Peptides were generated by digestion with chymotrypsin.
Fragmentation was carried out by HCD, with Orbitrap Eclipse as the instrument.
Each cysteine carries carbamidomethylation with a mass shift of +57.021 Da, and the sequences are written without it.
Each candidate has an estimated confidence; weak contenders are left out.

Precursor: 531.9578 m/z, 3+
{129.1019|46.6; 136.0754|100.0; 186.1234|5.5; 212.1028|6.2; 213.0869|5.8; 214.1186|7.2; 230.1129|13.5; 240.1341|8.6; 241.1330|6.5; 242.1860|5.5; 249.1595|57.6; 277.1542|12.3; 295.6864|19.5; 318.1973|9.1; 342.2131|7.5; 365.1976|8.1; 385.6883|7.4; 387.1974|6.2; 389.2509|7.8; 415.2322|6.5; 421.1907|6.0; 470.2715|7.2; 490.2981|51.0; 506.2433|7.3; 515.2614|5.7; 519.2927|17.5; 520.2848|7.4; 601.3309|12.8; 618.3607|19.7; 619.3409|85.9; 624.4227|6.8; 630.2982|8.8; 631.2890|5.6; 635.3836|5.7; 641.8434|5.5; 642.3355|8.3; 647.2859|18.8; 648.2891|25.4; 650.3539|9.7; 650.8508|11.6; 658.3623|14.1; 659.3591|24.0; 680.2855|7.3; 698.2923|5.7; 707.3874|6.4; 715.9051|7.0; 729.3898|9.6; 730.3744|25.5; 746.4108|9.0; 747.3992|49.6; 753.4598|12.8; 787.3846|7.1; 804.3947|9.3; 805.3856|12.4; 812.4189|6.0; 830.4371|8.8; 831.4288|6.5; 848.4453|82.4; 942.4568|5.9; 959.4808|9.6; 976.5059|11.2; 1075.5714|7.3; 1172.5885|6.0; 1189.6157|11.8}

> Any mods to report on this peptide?
No, nothing to report.

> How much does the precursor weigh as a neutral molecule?
Multiplying (m/z − 1.00728) by 3 gives a neutral mass of 1592.852 Da.

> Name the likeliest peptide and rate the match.
1. YLKNVQTQETRTL | 99%

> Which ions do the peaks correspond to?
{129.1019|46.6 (unassigned); 136.0754|100.0 (Y immonium); 186.1234|5.5 (y3-H2O 2+); 212.1028|6.2 (QT-H2O internal); 213.0869|5.8 (unassigned); 214.1186|7.2 (NV internal); 230.1129|13.5 (QT internal); 240.1341|8.6 (unassigned); 241.1330|6.5 (unassigned); 242.1860|5.5 (LK internal); 249.1595|57.6 (a2); 277.1542|12.3 (b2); 295.6864|19.5 (unassigned); 318.1973|9.1 (unassigned); 342.2131|7.5 (KNV internal); 365.1976|8.1 (b6-NH3 2+); 385.6883|7.4 (unassigned); 387.1974|6.2 (ETR internal); 389.2509|7.8 (y3); 415.2322|6.5 (b7-H2O 2+); 421.1907|6.0 (unassigned); 470.2715|7.2 (KNVQ internal); 490.2981|51.0 (y4); 506.2433|7.3 (unassigned); 515.2614|5.7 (unassigned); 519.2927|17.5 (b4); 520.2848|7.4 (unassigned); 601.3309|12.8 (b5-NH3); 618.3607|19.7 (b5); 619.3409|85.9 (y5); 624.4227|6.8 (unassigned); 630.2982|8.8 (unassigned); 631.2890|5.6 (unassigned); 635.3836|5.7 (unassigned); 641.8434|5.5 (unassigned); 642.3355|8.3 (unassigned); 647.2859|18.8 (unassigned); 648.2891|25.4 (unassigned); 650.3539|9.7 (y11-H2O 2+); 650.8508|11.6 (y11-NH3 2+); 658.3623|14.1 (unassigned); 659.3591|24.0 (y11 2+); 680.2855|7.3 (unassigned); 698.2923|5.7 (unassigned); 707.3874|6.4 (y12-NH3 2+); 715.9051|7.0 (y12 2+); 729.3898|9.6 (b6-NH3); 730.3744|25.5 (y6-NH3); 746.4108|9.0 (unassigned); 747.3992|49.6 (y6); 753.4598|12.8 (unassigned); 787.3846|7.1 (unassigned); 804.3947|9.3 (unassigned); 805.3856|12.4 (unassigned); 812.4189|6.0 (unassigned); 830.4371|8.8 (b7-NH3); 831.4288|6.5 (unassigned); 848.4453|82.4 (y7); 942.4568|5.9 (unassigned); 959.4808|9.6 (y8-NH3); 976.5059|11.2 (y8); 1075.5714|7.3 (y9); 1172.5885|6.0 (y10-NH3); 1189.6157|11.8 (y10)}

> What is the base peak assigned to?
The signal at m/z 136.0754 is annotated Y immonium: the immonium ion of tyrosine.